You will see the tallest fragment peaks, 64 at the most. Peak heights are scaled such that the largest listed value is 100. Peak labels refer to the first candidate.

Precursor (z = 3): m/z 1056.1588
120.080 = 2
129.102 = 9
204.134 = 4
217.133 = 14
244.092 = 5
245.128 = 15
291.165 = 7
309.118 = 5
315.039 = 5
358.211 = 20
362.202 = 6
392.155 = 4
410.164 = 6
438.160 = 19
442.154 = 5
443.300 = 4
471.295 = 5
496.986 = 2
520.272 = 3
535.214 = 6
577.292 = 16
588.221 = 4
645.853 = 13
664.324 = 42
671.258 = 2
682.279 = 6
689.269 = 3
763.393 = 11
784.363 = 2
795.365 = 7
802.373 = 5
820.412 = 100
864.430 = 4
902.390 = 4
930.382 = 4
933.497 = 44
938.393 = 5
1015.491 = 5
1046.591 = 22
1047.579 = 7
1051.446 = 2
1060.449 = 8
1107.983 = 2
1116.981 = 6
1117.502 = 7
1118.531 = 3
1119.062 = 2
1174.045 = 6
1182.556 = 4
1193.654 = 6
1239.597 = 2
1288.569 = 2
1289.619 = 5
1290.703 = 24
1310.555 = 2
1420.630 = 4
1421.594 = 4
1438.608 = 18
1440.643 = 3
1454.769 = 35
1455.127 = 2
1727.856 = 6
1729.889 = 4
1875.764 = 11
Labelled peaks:
204.13,y(2)
291.17,y(3)
362.20,y(4)
520.27,y(6)
577.29,y(7)
664.32,y(8)
763.39,y(9)
820.41,y(10)
933.50,y(11)
1046.59,y(12)
1193.65,y(13)
1290.70,y(14)
645.85,y(14)++
1117.50,b(19)++
1174.05,b(20)++
129.10,y(1)-H2O
930.38,b(16)-NH3++
217.13,internal PF-CO
245.13,internal PF
358.21,internal PFL
471.30,internal PFLI
120.08,immonium F
Proposed sequence: EDC(cam)ESPAPEADRPHQ(deam)RPFLIGVSGGTASGK
Chance of being right: 0.80
Alternatives: EDC(cam)ESPAPEADRPHQRPFLIGVSGGTASGK at M+1, 0.05
Protein match: Uridine-cytidine kinase 1 (UCK1, Q9HA47)
Precursor neutral mass: 3165.455 Da

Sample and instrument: The sample comes from Homo sapiens. These are HCD spectra.